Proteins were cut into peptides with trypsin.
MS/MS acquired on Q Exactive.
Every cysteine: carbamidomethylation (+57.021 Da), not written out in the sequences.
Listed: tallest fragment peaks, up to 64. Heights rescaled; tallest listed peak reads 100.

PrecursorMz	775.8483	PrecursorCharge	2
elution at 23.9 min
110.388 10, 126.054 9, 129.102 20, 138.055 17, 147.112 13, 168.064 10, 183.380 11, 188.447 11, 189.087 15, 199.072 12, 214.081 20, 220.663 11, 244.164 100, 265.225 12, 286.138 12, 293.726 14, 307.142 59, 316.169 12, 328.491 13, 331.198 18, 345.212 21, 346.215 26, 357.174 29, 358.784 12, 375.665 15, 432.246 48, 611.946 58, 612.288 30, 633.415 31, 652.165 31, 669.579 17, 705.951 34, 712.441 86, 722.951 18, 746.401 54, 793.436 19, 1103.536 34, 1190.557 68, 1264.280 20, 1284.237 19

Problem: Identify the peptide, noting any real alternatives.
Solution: GSSESDNQSNITSPK (0.99)

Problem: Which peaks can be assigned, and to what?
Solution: 244.164 is y2 | 1190.557 is y11 | 746.401 is y7 | 432.246 is y4 | 1103.536 is y10 | 129.102 is y1-H2O | 214.081 is b3-H2O | 331.198 is y3 | 147.112 is y1 | 286.138 is int TSP